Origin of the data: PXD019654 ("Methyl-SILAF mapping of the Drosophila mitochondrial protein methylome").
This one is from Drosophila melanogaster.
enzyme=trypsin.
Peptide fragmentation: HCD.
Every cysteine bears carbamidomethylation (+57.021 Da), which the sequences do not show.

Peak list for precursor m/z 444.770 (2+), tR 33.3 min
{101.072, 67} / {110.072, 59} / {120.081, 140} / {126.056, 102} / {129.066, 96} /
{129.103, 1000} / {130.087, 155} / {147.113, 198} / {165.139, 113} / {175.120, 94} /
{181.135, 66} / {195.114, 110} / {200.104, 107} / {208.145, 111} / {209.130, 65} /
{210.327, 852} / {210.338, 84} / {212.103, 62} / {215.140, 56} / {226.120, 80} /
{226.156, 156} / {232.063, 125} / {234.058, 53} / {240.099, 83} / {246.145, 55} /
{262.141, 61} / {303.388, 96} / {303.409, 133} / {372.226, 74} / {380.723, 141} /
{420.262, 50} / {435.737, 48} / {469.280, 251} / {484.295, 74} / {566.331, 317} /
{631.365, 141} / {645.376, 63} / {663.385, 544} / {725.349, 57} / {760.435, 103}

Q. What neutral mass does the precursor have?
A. 887.525 Da; that is (m/z − 1.00728) times 2.

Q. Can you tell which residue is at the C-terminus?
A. Residue: lysine (K).

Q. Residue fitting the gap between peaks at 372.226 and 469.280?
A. Observed difference: 97.054. Matching residue: proline (P). Residue mass: 97.053.

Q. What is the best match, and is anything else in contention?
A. KPPPPPQK
Posterior probability: 99%

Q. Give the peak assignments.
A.
101.072  Imm-Q
129.103  y1-H2O
130.087  y1-NH3
147.113  y1
208.145  b2-H2O
209.130  b2-NH3
226.156  b2
372.226  y3
380.723  y7^2
420.262  b4
469.280  y4
566.331  y5
663.385  y6
760.435  y7

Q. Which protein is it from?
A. Caseinolytic protease chaperone subunit, isoform C (ClpX, A0A0B4LID7), residues 187 to 194.

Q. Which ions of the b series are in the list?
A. b2 and b4.